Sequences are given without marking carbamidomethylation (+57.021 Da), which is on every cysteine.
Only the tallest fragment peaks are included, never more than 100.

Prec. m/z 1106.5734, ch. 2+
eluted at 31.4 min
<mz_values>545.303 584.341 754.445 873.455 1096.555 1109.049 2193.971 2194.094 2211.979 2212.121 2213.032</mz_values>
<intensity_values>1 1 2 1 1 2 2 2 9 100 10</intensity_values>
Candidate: AKLEAAVAEAEQQGEAALADAR
Est. probability: 0.60
Neutral mass: 2211.132 Da
Explained peaks: y5 (545.303) | y9 (873.455) | b6 (584.341) | b8 (754.445) | prec (2212.121)

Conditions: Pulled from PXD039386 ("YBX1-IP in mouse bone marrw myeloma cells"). Species sampled: Mus musculus. Proteins interacting with YBX1 were immunoprecipitated from total lysate of mouse bone marrow myeloma cells using a YBX1 antibody and identified by mass spectrometry. Experimental condition: material: bone marrow myeloma cells; treatment: immunoprecipitation with anti-YBX1 antibody; extract: YBX1 immunoprecipitate, in-gel trypsin digest. For digestion, trypsin was used. These are CID spectra acquired on Q Exactive HF.